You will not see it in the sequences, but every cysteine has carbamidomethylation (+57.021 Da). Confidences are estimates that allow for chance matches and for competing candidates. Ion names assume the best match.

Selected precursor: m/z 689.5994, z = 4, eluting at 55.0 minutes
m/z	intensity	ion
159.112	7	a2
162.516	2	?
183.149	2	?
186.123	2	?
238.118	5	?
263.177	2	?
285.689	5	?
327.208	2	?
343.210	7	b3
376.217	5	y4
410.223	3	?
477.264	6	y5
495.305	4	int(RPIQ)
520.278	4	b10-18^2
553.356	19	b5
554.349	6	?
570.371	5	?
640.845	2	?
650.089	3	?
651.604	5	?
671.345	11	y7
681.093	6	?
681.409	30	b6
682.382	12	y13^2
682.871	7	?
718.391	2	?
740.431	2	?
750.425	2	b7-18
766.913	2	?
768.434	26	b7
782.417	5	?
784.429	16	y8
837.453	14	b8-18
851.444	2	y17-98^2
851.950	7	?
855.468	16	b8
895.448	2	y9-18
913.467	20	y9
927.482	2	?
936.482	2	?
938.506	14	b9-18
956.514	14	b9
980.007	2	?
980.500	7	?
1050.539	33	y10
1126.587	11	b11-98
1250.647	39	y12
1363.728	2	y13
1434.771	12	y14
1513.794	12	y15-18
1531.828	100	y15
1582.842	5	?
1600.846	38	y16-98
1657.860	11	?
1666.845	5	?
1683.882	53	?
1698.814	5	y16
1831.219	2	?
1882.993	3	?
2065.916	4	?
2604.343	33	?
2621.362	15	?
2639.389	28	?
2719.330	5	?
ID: SVRPIQSSTTS[Phospho]PAISIHELGHTGATK
Probability: 60%
Runners-up: SVRPIQSSTT[Phospho]SPAISIHELGHTGATK - 40%
Protein: Phosphorylase b kinase regulatory subunit (LOC113110824, A0A6P6QF86) | Measured neutral mass: 2754.368 Da

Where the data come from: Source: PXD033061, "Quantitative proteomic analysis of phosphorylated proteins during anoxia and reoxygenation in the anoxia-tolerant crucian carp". The analysed material came from Carassius carassius. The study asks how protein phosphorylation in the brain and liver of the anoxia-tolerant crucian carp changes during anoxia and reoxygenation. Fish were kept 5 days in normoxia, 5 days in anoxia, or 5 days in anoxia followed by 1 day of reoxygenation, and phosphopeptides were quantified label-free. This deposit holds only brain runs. Conditions of this sample: material: brain; extract: phosphopeptides (TiO2 enrichment). Protein cleavage by trypsin. Mass spectrometer used: Q Exactive.